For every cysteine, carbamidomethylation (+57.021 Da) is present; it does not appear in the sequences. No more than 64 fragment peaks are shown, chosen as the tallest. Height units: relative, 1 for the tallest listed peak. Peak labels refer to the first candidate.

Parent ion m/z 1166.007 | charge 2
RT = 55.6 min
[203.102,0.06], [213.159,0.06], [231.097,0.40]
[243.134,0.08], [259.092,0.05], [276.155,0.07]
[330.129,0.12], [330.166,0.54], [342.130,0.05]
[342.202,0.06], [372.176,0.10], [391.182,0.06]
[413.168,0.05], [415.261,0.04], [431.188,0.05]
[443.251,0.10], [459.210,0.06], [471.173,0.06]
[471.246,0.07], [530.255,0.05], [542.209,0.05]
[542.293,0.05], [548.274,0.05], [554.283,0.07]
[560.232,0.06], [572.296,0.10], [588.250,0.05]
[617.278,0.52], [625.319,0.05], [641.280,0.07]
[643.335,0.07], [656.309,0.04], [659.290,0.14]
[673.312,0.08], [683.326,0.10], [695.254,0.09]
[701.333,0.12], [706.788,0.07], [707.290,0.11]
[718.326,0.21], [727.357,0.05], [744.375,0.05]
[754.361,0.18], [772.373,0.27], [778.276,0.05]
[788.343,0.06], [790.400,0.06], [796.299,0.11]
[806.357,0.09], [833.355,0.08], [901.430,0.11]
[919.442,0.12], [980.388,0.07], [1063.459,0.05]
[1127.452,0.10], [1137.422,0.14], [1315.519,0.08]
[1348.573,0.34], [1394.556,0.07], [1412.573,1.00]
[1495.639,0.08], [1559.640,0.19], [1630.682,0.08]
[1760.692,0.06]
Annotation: 203.102 is a2 | 213.159 is internal VI | 231.097 is b2 | 243.134 is internal IE | 259.092 is internal EE | 276.155 is y2 | 330.129 is internal EEA | 330.166 is b3 | 342.130 is internal PED | 342.202 is internal EVI | 372.176 is internal IEE | 391.182 is y3 | 443.251 is b4 | 471.173 is internal PEDE | 471.246 is internal EVIE | 554.283 is b5-H2O | 572.296 is b5 | 617.278 is y5 | 683.326 is b6-H2O | 695.254 is internal PGMFM(+15.99)D | 701.333 is b6 | 706.788 is y12^2 | 707.290 is y12^2+i | 718.326 is y6 | 744.375 is a7 | 754.361 is b7-H2O | 772.373 is b7 | 833.355 is y7 | 901.430 is b8-H2O | 919.442 is b8 | 980.388 is y8 | 1063.459 is y9-CH4SO | 1127.452 is y9 | 1315.519 is y11 | 1348.573 is y12-CH4SO | 1394.556 is y12-H2O | 1412.573 is y12 | 1495.639 is y13-CH4SO | 1559.640 is y13 | 1630.682 is y14
Proposed peptide: TEVIEEAFPGMFM(+15.99)DTPEDEK
Probability correct: 0.99
Close rivals: none found
Chemical formula: C101H151N21O38S2; Calculated monoisotopic mass: 2329.9970 Da; Bonds covered: 15 of 19; Protein's organism: Homo sapiens; Neutral mass: 2329.999 Da; Order not shown by the fragments: T1-E2, G10-M11, P16-E17, E19-K20

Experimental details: This one is from Homo sapiens. Protease: trypsin. The data were collected using HCD fragmentation.